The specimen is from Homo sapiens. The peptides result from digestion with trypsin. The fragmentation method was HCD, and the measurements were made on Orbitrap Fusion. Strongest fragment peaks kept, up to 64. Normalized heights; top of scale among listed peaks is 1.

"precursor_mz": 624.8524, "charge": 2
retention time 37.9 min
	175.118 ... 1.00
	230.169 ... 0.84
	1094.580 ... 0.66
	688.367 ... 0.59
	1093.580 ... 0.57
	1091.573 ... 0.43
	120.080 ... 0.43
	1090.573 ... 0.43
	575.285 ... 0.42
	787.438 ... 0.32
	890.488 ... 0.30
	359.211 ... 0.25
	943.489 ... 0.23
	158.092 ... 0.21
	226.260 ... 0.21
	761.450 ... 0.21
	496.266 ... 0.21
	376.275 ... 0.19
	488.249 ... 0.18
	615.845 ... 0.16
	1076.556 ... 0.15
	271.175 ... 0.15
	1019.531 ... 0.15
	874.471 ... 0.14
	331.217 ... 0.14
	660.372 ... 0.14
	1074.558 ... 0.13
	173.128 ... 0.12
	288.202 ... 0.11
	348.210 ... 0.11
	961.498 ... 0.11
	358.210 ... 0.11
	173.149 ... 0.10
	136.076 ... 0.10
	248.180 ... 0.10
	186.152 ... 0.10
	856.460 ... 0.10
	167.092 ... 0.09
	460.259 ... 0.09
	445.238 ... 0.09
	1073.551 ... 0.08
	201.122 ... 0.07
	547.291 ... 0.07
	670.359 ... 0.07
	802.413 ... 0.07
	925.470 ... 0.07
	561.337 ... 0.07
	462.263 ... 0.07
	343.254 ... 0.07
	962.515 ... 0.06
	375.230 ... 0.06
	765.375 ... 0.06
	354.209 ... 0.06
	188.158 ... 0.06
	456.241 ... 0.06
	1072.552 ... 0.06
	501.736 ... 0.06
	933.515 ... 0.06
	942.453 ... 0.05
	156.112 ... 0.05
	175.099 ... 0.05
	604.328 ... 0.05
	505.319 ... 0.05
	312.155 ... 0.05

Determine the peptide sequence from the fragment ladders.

Taking the precursor at m/z 624.8524 with its charge of 2+, we get a neutral mass of 1247.690 Da.

y fragments, read from the C-terminus, starting with one water and one proton (19.018):
y1 175.118: +156.100 = R
y2 288.202: +113.084 = L/I
y3 375.230: +87.028 = S
y4 462.263: +87.033 = S
y5 561.337: +99.074 = V
y7 761.450: +200.113 = a gap (could be L/I + S, or T + V, in either order)
y8 890.488: +129.038 = E
Gap between the last y ion and the whole peptide (MH+): 358.21 = E with the terminal +229.16

Stepping through the b ions from the N-terminus, beginning from a proton (1.007):
b1 359.211: +358.204 = E with the terminal +229.16
b2 488.249: +129.038 = E
b3 575.285: +87.036 = S
b4 688.367: +113.082 = L/I
b5 787.438: +99.071 = V
b6 874.471: +87.033 = S
b7 961.498: +87.027 = S
From the end of the b ladder to the whole peptide (MH+, less water): 269.19 = a gap (could be L/I + R, in either order)

Match: [TMT6plex]-EESIVSSLR, calculated mass 1247.692 Da. The masses do not tell L from I, so that choice is not read from the ladders.

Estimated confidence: secure
Peak identities:
158.092  y1-NH3
173.128  internal SI-CO
175.118  y1
201.122  internal SI
230.169  cleaved tag
271.175  y2-NH3
288.202  y2
331.217  a1
358.210  y3-NH3
359.211  b1
375.230  y3
445.238  y4-NH3
460.259  a2
462.263  y4
488.249  b2
547.291  a3
561.337  y5
575.285  b3
615.845  precursor-H2O^2
660.372  a4
670.359  b4-H2O
688.367  b4
761.450  y7
787.438  b5
856.460  b6-H2O
874.471  b6
890.488  y8
943.489  b7-H2O
961.498  b7